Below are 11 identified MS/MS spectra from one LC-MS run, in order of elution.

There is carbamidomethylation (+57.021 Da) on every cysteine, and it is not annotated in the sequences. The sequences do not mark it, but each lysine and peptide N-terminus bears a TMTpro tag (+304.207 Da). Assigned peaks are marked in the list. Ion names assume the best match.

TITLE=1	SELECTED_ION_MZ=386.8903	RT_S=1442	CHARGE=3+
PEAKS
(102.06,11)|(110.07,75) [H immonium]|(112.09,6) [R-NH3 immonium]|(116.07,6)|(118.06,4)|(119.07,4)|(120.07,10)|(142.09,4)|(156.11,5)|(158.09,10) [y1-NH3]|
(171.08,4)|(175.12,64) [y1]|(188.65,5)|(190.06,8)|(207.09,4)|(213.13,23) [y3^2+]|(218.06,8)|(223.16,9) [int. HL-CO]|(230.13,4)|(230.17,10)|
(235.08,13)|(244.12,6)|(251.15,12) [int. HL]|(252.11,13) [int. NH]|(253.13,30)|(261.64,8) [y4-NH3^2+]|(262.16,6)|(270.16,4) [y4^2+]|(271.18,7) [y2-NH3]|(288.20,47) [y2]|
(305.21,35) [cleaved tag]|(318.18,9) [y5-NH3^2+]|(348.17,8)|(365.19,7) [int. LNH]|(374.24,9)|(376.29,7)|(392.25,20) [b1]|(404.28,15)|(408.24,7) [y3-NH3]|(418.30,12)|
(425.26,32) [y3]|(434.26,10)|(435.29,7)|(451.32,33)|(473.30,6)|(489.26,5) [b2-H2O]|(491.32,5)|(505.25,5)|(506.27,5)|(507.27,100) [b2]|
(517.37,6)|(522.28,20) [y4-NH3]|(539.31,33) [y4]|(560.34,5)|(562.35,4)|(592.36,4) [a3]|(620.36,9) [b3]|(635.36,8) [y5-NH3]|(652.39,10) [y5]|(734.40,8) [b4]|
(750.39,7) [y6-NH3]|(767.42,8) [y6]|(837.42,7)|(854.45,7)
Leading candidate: SDLNHLR [0.99]
Monoisotopic mass: 1157.6478 Da
Precursor error: +1.1 ppm

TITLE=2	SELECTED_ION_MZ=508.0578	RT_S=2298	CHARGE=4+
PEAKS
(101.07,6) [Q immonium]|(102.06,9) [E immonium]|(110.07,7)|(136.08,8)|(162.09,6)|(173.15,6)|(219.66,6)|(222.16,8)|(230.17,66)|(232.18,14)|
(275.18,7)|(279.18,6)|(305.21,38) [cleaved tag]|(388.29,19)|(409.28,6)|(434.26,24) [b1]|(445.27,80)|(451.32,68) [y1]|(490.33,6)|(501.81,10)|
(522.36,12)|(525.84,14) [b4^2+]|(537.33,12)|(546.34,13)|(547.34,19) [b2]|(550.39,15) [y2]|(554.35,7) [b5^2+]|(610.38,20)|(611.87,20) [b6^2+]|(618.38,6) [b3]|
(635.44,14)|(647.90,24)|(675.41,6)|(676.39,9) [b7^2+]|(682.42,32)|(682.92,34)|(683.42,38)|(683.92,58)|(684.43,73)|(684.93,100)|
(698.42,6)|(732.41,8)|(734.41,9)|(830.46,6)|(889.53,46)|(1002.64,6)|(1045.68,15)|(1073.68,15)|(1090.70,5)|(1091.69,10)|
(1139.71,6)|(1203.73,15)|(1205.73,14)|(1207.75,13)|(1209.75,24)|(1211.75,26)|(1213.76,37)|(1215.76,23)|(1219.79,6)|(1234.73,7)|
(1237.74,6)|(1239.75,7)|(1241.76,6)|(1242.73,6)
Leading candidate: EIAKGDEQVK [0.90]
Monoisotopic mass: 2028.2037 Da
Precursor error: -0.8 ppm
Protein match: Glutamine-dependent NAD(+) synthetase (At1g55090, Q9C723)

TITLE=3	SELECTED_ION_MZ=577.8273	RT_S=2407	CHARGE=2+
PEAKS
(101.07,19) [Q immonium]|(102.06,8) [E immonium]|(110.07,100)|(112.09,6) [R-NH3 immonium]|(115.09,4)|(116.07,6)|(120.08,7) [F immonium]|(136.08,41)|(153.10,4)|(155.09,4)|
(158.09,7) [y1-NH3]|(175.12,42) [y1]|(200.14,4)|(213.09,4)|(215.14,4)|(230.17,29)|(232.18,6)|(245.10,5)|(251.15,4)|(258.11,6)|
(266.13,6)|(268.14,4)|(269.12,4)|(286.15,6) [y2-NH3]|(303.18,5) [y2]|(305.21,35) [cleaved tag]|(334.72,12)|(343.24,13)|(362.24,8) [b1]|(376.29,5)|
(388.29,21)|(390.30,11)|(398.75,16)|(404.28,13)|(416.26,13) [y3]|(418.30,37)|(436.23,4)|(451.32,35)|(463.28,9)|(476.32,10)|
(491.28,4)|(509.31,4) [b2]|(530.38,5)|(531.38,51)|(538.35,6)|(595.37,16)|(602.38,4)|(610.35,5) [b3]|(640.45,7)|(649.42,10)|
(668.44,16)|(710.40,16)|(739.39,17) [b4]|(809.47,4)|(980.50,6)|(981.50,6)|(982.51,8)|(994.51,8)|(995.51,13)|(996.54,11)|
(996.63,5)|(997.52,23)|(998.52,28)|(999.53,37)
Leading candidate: GFTEIQR [0.85]; or GFTELQR [0.05]
Mass alone cannot separate the I and L versions.
Monoisotopic mass: 1153.6416 Da
Precursor error: -1.4 ppm

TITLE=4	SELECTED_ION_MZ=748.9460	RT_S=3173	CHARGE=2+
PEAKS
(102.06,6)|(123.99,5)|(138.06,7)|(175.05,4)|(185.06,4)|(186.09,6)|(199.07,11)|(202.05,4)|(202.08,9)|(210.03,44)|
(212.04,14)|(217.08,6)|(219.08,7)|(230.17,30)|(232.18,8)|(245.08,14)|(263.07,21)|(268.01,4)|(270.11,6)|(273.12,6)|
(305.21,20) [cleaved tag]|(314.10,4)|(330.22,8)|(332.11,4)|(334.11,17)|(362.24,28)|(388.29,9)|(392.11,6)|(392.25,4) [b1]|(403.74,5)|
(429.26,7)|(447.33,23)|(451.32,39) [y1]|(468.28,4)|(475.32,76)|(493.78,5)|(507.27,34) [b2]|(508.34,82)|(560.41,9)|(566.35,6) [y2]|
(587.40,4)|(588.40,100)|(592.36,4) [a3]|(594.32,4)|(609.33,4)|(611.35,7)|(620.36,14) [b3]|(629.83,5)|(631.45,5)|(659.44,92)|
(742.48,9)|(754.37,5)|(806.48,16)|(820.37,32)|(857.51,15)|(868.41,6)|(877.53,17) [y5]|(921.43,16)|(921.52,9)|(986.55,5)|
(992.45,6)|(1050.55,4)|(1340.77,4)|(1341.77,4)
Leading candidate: SDIPTIDK [0.90]
Monoisotopic mass: 1495.8743 Da
Precursor error: +2.1 ppm

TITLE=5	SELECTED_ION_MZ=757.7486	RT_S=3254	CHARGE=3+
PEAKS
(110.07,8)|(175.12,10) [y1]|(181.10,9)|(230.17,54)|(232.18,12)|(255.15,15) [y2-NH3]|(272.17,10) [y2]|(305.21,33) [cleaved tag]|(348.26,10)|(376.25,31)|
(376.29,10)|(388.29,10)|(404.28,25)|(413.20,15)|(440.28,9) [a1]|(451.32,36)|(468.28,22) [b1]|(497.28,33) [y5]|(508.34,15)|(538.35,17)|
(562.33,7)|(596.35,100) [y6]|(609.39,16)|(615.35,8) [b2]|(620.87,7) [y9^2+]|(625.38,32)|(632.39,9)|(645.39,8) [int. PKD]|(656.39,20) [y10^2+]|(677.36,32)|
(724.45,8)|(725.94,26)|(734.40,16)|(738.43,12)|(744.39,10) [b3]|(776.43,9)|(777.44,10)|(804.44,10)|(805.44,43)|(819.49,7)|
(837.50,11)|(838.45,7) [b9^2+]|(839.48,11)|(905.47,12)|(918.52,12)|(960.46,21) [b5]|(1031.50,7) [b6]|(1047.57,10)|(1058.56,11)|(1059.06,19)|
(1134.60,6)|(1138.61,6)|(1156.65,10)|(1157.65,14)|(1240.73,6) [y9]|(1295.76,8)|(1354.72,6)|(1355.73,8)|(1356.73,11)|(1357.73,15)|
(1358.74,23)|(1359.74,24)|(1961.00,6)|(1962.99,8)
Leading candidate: YFETDAPKDVPGAPR [0.99]
Monoisotopic mass: 2270.2192 Da
Precursor error: +2.1 ppm
Probably co-isolated: AWDVETGK (2+), giving 451.32 = y1; 508.34 = y2; 562.33 = b2; 609.39 = y3; 677.36 = b3; 738.43 = y4; 776.43 = b4; 837.50 = y5; 905.47 = b5; 1138.61 = y7

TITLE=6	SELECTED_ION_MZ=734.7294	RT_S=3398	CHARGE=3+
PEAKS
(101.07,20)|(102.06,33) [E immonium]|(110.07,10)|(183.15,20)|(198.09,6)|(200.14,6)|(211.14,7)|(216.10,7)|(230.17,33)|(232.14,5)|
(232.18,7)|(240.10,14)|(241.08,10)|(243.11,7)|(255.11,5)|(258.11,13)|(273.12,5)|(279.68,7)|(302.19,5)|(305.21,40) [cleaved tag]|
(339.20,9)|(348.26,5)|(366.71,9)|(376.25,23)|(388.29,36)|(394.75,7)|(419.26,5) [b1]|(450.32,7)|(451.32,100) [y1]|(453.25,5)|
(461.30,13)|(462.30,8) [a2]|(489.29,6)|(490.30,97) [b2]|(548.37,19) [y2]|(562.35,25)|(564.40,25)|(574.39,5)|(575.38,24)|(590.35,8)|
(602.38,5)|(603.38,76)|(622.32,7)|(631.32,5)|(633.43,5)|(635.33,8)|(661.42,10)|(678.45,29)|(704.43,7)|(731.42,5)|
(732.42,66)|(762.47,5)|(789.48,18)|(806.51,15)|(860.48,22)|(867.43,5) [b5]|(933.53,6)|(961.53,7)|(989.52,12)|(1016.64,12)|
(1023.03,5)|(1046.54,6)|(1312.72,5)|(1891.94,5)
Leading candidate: NAFDDEERPYLPK [0.90]
Monoisotopic mass: 2201.1614 Da
Precursor error: +2.3 ppm
Probably co-isolated: ANIEQEGNTVKEPIQNIK (4+), giving 564.40 = y2; 603.38 = b3; 678.45 = y3; 732.42 = b4; 806.51 = y4; 860.48 = b5; 989.52 = b6; 1016.64 = y6; 1046.54 = b7

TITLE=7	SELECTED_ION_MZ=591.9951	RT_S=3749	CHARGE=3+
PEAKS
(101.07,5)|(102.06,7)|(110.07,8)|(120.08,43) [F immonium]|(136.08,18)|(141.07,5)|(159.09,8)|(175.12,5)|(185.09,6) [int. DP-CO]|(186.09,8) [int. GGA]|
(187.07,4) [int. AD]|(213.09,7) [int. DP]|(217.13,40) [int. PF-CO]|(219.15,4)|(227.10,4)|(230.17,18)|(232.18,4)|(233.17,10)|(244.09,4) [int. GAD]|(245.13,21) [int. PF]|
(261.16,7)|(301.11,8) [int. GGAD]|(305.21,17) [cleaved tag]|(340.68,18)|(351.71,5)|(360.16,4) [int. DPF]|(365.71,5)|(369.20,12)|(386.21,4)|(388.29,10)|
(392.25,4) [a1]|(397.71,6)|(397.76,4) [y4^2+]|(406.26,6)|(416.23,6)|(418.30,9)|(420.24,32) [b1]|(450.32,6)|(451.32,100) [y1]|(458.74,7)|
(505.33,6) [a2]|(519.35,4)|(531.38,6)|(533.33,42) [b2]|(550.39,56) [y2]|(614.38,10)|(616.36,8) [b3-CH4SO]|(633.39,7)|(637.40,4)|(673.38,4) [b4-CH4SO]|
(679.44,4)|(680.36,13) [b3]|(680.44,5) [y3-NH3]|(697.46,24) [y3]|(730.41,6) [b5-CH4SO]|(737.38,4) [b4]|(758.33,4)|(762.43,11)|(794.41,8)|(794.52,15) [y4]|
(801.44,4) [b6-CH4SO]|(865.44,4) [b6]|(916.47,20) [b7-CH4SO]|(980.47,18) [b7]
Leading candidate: DLM[Oxidation]GGADPFVK [0.99]
Monoisotopic mass: 1772.9628 Da
Precursor error: +0.4 ppm

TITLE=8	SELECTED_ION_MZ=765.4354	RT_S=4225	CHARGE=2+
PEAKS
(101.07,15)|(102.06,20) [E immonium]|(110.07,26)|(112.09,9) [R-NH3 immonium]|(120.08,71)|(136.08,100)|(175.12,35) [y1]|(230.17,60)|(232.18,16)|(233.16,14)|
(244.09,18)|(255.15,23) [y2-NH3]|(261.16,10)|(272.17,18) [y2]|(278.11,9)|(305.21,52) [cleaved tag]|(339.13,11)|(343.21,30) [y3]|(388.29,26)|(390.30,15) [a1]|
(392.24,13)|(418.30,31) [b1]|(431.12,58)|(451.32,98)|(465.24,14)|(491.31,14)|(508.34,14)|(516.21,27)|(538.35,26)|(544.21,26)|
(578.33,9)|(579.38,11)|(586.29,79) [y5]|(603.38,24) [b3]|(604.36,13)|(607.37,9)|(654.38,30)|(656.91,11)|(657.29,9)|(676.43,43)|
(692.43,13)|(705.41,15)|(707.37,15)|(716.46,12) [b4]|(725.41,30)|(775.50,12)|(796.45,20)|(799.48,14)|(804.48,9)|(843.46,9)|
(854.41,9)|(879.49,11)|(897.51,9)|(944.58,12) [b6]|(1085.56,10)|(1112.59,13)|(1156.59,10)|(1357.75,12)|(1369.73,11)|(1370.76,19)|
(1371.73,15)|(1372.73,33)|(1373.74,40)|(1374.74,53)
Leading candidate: LANILDNEAPR [0.99]
Monoisotopic mass: 1528.8534 Da
Precursor error: +1.9 ppm

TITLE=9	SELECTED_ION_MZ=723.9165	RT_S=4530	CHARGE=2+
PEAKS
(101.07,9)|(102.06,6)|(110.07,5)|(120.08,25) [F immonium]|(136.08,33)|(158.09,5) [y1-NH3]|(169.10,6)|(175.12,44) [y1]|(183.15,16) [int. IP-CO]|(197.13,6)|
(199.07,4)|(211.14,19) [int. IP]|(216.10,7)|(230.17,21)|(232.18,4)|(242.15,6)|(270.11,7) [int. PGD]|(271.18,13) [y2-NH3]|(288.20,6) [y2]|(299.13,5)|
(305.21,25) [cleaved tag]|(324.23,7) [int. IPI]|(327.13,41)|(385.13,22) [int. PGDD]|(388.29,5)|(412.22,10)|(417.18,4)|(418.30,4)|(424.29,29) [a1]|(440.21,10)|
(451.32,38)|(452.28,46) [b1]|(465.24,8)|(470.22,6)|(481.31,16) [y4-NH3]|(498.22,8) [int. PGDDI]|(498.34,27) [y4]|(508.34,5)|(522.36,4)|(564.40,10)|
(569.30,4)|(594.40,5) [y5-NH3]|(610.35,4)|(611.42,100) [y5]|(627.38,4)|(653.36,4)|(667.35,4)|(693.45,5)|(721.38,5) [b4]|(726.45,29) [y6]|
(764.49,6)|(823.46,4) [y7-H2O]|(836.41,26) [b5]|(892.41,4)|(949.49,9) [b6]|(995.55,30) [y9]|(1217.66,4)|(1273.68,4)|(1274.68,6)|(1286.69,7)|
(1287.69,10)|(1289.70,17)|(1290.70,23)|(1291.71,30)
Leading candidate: FPGDDIPIIR [0.99]
Monoisotopic mass: 1445.8203 Da
Precursor error: -1.3 ppm

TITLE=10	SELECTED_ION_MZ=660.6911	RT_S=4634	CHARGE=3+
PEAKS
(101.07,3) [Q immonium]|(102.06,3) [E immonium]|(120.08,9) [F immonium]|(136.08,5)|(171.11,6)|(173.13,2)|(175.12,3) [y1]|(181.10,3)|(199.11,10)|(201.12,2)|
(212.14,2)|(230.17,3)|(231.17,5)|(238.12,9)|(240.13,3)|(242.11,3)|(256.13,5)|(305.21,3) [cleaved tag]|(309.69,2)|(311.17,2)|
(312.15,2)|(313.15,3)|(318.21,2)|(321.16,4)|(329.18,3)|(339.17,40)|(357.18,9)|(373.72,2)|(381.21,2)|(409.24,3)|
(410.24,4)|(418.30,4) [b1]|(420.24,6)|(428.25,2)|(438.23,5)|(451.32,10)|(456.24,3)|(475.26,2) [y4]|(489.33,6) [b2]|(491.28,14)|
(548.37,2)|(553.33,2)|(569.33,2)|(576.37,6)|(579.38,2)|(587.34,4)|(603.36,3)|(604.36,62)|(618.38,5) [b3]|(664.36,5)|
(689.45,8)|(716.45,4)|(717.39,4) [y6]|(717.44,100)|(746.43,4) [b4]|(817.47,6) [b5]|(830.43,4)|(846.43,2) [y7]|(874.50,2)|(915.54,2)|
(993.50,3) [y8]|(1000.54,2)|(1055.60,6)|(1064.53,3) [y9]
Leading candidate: LAEQAVAFELEATQR [0.90]
Monoisotopic mass: 1979.0648 Da
Precursor error: -6.7 ppm

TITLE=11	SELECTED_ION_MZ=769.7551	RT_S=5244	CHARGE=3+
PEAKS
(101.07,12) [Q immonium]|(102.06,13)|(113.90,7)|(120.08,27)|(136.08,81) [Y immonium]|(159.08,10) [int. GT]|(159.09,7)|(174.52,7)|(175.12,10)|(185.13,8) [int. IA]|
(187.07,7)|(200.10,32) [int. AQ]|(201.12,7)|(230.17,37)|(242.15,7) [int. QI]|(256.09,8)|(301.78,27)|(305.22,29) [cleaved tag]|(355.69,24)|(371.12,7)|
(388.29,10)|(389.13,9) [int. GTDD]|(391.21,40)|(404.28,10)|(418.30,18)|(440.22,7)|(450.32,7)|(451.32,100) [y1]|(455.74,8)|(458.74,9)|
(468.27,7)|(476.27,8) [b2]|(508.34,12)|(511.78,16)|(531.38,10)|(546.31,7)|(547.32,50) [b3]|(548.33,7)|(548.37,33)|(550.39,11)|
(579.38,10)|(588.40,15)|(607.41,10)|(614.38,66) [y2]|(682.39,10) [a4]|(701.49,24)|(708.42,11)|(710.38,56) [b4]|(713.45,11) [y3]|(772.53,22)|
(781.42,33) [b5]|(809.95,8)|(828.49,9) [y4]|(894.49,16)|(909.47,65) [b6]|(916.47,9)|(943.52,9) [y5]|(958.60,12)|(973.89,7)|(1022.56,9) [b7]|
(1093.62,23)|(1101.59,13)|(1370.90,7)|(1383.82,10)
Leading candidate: GNAYAQIAIGTDDVYK [0.99]
Monoisotopic mass: 2306.2404 Da
Precursor error: +1.3 ppm

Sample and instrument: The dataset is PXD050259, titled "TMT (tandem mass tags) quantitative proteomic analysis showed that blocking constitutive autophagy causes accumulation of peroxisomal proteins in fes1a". The sample material stems from Arabidopsis thaliana. Recorded for this sample: material: seedlings; medium: MS solid medium. The sample was digested using trypsin. Instrument used: Q Exactive HF. Fragmentation used: HCD.